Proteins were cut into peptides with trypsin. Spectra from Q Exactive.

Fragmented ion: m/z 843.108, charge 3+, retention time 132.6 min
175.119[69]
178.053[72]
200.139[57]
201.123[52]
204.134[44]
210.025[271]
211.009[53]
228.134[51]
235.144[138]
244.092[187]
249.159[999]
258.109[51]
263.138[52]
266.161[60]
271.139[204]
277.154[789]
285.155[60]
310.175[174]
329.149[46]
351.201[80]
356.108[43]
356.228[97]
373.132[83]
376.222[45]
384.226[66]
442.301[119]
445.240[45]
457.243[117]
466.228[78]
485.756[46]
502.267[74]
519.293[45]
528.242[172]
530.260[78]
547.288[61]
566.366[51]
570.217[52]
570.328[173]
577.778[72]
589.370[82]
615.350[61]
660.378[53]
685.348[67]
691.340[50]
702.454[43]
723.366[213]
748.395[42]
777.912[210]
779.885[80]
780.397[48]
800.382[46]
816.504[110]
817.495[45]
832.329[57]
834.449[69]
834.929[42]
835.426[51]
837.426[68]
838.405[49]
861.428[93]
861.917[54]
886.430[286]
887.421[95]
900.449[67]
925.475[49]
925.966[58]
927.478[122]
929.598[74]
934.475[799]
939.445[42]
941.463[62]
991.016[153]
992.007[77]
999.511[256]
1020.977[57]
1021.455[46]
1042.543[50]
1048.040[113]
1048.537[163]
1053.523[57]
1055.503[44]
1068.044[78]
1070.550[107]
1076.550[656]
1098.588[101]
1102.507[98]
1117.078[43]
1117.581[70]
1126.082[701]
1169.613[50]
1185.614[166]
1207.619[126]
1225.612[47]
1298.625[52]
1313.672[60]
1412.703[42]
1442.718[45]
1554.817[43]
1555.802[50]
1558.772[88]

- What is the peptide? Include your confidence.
  IYVGNLPTDVREKDLEDLFYK, probability 99%

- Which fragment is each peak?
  [(200.139, "int. NL-28"), (228.134, "int. NL"), (235.144, "int. YV-28"), (249.159, "a2"), (263.138, "int. YV"), (271.139, "int. VGN"), (277.154, "b2"), (285.155, "int. GNL"), (310.175, "y2"), (376.222, "b3"), (384.226, "int. VGNL"), (457.243, "y3"), (519.293, "a5"), (530.260, "b5-17"), (547.288, "b5"), (570.328, "y4"), (660.378, "b6"), (685.348, "y5"), (777.912, "y12^2"), (835.426, "y13^2"), (837.426, "precursor-17^3"), (925.475, "y15-18^2"), (925.966, "y15-17^2"), (927.478, "y7"), (934.475, "y15^2"), (991.016, "y16^2"), (1048.040, "y17^2"), (1048.537, "y17^2 isotope"), (1068.044, "y18-17^2"), (1076.550, "y18^2"), (1117.078, "y19-18^2"), (1117.581, "y19-17^2"), (1126.082, "y19^2"), (1207.619, "y20^2"), (1554.817, "y12")]

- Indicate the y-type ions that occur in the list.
  y2, y3, y4, y5, y7, y12, y13, y15, y16, y17, y18, y19 and y20.

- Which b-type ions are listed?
  b2, b3, b5 and b6.

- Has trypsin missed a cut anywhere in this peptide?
  2: after R11 and K13.